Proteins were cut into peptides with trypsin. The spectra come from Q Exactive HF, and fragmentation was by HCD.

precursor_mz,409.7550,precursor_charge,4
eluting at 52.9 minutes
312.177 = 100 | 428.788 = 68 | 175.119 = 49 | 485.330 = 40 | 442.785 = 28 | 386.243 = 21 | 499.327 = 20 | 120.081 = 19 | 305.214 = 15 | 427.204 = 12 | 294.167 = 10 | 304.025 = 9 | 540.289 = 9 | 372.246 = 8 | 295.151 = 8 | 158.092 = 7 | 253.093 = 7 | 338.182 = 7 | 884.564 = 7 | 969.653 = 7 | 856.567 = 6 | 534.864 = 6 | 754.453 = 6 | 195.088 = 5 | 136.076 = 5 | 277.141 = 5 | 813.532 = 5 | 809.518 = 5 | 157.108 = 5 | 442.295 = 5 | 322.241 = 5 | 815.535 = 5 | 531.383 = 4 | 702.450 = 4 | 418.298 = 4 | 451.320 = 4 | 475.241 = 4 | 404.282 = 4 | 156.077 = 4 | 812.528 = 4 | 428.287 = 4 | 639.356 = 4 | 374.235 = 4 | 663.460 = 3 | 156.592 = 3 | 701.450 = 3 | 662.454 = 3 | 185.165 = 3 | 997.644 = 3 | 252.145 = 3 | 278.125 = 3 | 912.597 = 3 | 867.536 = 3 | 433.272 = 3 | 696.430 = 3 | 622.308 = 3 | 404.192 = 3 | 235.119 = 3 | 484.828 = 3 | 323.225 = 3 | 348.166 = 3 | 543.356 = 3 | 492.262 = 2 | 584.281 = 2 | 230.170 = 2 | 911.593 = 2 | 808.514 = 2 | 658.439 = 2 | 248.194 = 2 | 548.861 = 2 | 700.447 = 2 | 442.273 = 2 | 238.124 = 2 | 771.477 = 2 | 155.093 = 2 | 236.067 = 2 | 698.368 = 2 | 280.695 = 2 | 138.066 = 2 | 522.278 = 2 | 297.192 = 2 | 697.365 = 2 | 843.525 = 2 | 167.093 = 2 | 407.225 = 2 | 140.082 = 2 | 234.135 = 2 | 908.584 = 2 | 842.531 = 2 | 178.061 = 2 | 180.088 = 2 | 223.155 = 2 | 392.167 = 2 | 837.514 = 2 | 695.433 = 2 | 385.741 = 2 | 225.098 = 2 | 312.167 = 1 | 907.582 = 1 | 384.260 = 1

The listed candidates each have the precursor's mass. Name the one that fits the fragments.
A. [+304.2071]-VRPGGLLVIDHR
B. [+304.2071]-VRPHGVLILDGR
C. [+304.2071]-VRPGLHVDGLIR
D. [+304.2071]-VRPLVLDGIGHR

Choose A, [+304.2071]-VRPGGLLVIDHR. b and y ions matched: 15 for A, 3 for B, 3 for C and 5 for D.

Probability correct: 99%
Fragment matches: 175.119: y1, 312.177: y2, 156.592: y2++, 427.204: y3, 540.289: y4, 639.356: y5, 404.282: b1, 280.695: b2++, 771.477: b5, 386.243: b5++, 884.564: b6, 442.785: b6++, 997.644: b7, 499.327: b7++, 548.861: b8++, 157.108: y1-H2O, 158.092: y1-NH3, 294.167: y2-H2O, 295.151: y2-NH3, 522.278: y4-H2O, 543.356: b2-NH3, 754.453: b5-NH3, 867.536: b6-NH3, 856.567: a6, 969.653: a7, 225.098: internal DH-CO, 253.093: internal DH, 305.214: whole tag